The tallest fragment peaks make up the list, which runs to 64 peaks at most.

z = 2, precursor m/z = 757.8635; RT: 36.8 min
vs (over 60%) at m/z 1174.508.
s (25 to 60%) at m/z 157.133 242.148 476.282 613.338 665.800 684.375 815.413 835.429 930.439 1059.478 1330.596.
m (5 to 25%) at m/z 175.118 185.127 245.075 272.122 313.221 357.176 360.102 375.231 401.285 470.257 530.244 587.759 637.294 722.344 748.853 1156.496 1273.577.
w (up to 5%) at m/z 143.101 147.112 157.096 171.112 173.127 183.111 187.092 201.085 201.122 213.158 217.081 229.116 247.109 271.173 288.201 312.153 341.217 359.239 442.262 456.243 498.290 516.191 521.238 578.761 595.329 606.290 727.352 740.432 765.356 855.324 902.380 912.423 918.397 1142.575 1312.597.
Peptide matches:
1) ALGVDEDMAHTSIR, probability 0.99
Mods: none
Chemical formula: C62H103N19O23S
Calculated mass: 1513.7195 Da
Mass error: -4.6 ppm
Share of listed intensity explained: 86%
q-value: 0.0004
Residues whose order the peaks leave open: none
Peaks accounted for: [(1174.508, "y10"), (1330.596, "y12"), (930.439, "y8"), (665.800, "y12^2"), (815.413, "y7"), (242.148, "b3"), (1059.478, "y9"), (613.338, "y5"), (157.133, "a2"), (476.282, "y4"), (684.375, "y6"), (185.127, "b2"), (175.118, "y1"), (587.759, "y10^2"), (375.231, "y3"), (313.221, "a4"), (637.294, "y11^2"), (748.853, "precursor-H2O^2"), (272.122, "internal GVD"), (1273.577, "y11"), (1156.496, "y10-H2O"), (722.344, "y13^2"), (245.075, "internal DE"), (530.244, "y9^2"), (360.102, "internal DED"), (171.112, "internal LG"), (157.096, "internal GV"), (288.201, "y2"), (201.122, "internal SI"), (595.329, "y5-H2O"), (341.217, "b4"), (271.173, "y2-NH3"), (217.081, "internal DE-CO"), (521.238, "y9-H2O^2"), (173.127, "internal SI-CO"), (1312.597, "y12-H2O"), (456.243, "b5"), (902.380, "b9"), (912.423, "y8-H2O"), (183.111, "internal SI-H2O")]

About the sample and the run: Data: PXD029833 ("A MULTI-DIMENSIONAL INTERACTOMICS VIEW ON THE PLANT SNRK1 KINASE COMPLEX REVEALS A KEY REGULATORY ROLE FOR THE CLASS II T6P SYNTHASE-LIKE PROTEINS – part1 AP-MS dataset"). Organism: Arabidopsis thaliana. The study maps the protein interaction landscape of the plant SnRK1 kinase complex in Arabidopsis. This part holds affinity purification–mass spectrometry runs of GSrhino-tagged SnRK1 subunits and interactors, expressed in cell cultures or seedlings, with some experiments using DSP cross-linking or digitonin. Protease used: trypsin.